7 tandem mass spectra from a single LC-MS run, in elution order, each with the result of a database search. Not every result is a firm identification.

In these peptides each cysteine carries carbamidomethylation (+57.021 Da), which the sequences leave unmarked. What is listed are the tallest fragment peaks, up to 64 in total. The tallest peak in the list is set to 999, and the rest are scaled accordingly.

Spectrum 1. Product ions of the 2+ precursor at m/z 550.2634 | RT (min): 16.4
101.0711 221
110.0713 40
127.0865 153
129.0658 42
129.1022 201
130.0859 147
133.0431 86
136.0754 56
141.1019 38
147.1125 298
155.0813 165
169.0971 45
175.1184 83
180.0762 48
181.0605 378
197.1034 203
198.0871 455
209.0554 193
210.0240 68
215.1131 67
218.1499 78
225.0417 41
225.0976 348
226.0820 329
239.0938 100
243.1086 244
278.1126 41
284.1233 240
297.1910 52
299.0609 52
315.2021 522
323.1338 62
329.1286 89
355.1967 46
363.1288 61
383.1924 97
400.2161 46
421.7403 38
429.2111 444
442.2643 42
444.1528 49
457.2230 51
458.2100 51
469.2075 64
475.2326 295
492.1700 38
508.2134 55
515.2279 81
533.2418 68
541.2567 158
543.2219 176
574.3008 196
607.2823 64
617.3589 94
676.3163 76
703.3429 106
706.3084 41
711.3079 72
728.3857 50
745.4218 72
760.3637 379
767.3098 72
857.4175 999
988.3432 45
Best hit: QNPGEVCPAK, 0.99
Modifications: only the fixed ones
Formula: C45H74N14O16S
Monoisotopic mass: 1098.5128 Da
Precursor mass error: -0.5 ppm
Explained intensity: 70%
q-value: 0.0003
Identified fragments: a1 at 101.0711 | internal-PG-CO at 127.0865 | y1-H2O at 129.1022 | y1-NH3 at 130.0859 | imm. C(cam) at 133.0431 | internal-PA-CO at 141.1019 | y1 at 147.1125 | internal-PG at 155.0813 | internal-PA at 169.0971 | a2 at 215.1131 | y2 at 218.1499 | b2-H2O at 225.0976 | b2-NH3 at 226.0820 | b2 at 243.1086 | internal-PGE at 284.1233 | y3-H2O at 297.1910 | y3 at 315.2021 | b3-NH3 at 323.1338 | internal-CPA at 329.1286 | internal-PGEV at 383.1924 | y8++ at 429.2111 | y4-H2O at 457.2230 | y4-NH3 at 458.2100 | y4 at 475.2326 | b5-H2O at 508.2134 | prec-H2O++ at 541.2567 | internal-PGEVC at 543.2219 | y5 at 574.3008 | b6-H2O at 607.2823 | y6 at 703.3429 | y7 at 760.3637 | b7-H2O at 767.3098 | y8 at 857.4175

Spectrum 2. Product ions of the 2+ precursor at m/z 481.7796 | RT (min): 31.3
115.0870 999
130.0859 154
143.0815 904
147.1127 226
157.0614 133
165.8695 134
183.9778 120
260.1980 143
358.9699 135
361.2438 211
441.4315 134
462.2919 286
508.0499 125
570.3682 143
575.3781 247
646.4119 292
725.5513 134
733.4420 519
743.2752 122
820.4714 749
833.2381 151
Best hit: AASSALTTIK, 0.99
Modifications: none
Formula: C41H75N11O15
Monoisotopic mass: 961.5444 Da
Precursor mass error: +0.2 ppm
Explained intensity: 78%
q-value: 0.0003
Identified fragments: a2 at 115.0870 | y1-NH3 at 130.0859 | b2 at 143.0815 | y1 at 147.1127 | y2 at 260.1980 | y3 at 361.2438 | y4 at 462.2919 | y5 at 575.3781 | y6 at 646.4119 | y7 at 733.4420 | y8 at 820.4714

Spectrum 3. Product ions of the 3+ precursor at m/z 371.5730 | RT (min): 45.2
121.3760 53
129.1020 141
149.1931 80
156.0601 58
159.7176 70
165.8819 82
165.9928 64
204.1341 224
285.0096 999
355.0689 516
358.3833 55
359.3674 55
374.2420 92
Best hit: KADILVVAVGK, 0.60
Identified fragments: y1-H2O at 129.1020 | y2 at 204.1341 | y4 at 374.2420

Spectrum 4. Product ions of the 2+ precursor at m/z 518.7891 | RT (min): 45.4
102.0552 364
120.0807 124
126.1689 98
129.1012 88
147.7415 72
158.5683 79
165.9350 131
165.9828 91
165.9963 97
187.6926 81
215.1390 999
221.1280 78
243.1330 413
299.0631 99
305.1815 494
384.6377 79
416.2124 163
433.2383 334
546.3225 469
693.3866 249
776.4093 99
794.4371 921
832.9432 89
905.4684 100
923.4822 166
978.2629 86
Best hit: LETFLQGTK, 0.99
Modifications: none
Formula: C47H77N11O15
Monoisotopic mass: 1035.5601 Da
Precursor mass error: +3.5 ppm
Explained intensity: 81%
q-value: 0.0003
Identified fragments: imm. E at 102.0552 | imm. F at 120.0807 | y1-H2O at 129.1012 | a2 at 215.1390 | b2 at 243.1330 | y3 at 305.1815 | y4-NH3 at 416.2124 | y4 at 433.2383 | y5 at 546.3225 | y6 at 693.3866 | y7 at 794.4371 | y8-H2O at 905.4684 | y8 at 923.4822

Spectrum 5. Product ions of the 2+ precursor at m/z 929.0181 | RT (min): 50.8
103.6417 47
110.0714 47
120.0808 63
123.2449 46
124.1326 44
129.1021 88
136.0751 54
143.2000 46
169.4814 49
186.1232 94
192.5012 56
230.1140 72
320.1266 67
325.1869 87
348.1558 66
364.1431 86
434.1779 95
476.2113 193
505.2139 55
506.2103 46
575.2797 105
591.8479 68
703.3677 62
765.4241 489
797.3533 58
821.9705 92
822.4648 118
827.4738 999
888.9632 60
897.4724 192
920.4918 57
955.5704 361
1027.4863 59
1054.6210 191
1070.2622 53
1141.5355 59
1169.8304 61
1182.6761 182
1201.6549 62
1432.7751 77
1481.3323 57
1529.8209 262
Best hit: VDIPSYQVKPGQTIGVR, 0.90
Modifications: none
Formula: C83H137N23O25
Monoisotopic mass: 1856.0156 Da
Precursor mass error: +3.3 ppm
Explained intensity: 66%
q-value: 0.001
Identified fragments: imm. Y at 136.0751 | internal-QT at 230.1140 | internal-PSY at 348.1558 | internal-PSYQ at 476.2113 | internal-PSYQV at 575.2797 | y11++ at 591.8479 | y14++ at 765.4241 | y15++ at 821.9705 | y15++ 13C at 822.4648 | y8 at 827.4738 | prec-NH3++ at 920.4918 | y9 at 955.5704 | y10 at 1054.6210 | y11 at 1182.6761 | y13 at 1432.7751 | y14 at 1529.8209

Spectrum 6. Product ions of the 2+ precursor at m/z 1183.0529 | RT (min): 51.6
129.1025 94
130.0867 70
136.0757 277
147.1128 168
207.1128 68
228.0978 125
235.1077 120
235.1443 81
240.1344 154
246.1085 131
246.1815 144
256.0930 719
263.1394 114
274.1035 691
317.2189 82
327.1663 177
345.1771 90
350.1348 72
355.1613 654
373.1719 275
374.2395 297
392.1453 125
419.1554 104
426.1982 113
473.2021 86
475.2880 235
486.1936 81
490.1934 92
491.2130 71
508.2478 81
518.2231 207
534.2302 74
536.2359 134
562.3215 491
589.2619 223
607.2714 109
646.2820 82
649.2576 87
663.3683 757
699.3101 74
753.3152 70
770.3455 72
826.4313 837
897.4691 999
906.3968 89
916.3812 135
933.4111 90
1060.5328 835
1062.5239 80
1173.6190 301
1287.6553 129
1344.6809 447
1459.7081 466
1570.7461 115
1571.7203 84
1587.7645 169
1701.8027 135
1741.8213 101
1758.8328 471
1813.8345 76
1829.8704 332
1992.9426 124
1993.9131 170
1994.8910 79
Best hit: DGTVYAGNQDGNLYAYTSTGAVK, 0.99
Modifications: none
Formula: C102H153N27O38
Monoisotopic mass: 2364.0870 Da
Precursor mass error: +1.8 ppm
Explained intensity: 83%
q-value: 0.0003
Identified fragments: y1-H2O at 129.1025 | y1-NH3 at 130.0867 | imm. Y at 136.0757 | y1 at 147.1128 | internal-YA-CO at 207.1128 | internal-YA at 235.1077 | internal-VY-CO at 235.1443 | a3 at 246.1085 | y2 at 246.1815 | b3-H2O at 256.0930 | internal-VY at 263.1394 | b3 at 274.1035 | y3 at 317.2189 | a4 at 345.1771 | b4-H2O at 355.1613 | b4 at 373.1719 | y4 at 374.2395 | y5 at 475.2880 | b5-H2O at 518.2231 | b5 at 536.2359 | y6 at 562.3215 | b6-H2O at 589.2619 | b6 at 607.2714 | b7-H2O at 646.2820 | y7 at 663.3683 | y8 at 826.4313 | y9 at 897.4691 | b9 at 906.3968 | y10 at 1060.5328 | y11 at 1173.6190 | y12 at 1287.6553 | y13 at 1344.6809 | y14 at 1459.7081 | y15-NH3 at 1570.7461 | y15 at 1587.7645 | y16 at 1701.8027 | y17 at 1758.8328 | y18 at 1829.8704 | y19 at 1992.9426

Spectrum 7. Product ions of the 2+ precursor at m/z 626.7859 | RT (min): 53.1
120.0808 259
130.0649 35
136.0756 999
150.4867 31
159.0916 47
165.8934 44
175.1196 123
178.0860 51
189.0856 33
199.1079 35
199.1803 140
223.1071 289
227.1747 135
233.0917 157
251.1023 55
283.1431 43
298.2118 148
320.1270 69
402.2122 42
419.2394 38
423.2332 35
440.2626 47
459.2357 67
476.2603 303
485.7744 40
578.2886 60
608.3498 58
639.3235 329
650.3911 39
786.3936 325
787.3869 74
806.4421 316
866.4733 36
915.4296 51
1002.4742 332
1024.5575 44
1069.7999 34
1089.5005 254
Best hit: YSSEFYGPFR, 0.99
Modifications: none
Formula: C60H77N13O17
Monoisotopic mass: 1251.5560 Da
Precursor mass error: +1.0 ppm
Explained intensity: 71%
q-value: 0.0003
Identified fragments: imm. F at 120.0808 | imm. Y at 136.0756 | y1 at 175.1196 | a2 at 223.1071 | b2-H2O at 233.0917 | b2 at 251.1023 | b3-H2O at 320.1270 | y3-NH3 at 402.2122 | y3 at 419.2394 | y4-NH3 at 459.2357 | y4 at 476.2603 | y5 at 639.3235 | y6 at 786.3936 | y7 at 915.4296 | y8 at 1002.4742 | y9 at 1089.5005

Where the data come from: Sample origin: Bacillus amyloliquefaciens. Shotgun proteomic profiling of the secreted proteins of the biocontrol strain Bacillus amyloliquefaciens Ba168 to identify antimicrobial proteins active against apple blue mold (Penicillium expansum). A single culture supernatant protein sample was analysed; no comparative groups. The sample: strain: Ba168 (CGMCC 6462); material: culture supernatant proteins; medium: inorganic nitrogen medium (glucose, ammonium sulfate); time: 72 h; extract: ammonium sulfate precipitate, tryptic digest. The sample was digested using trypsin. MS instrument: Q Exactive.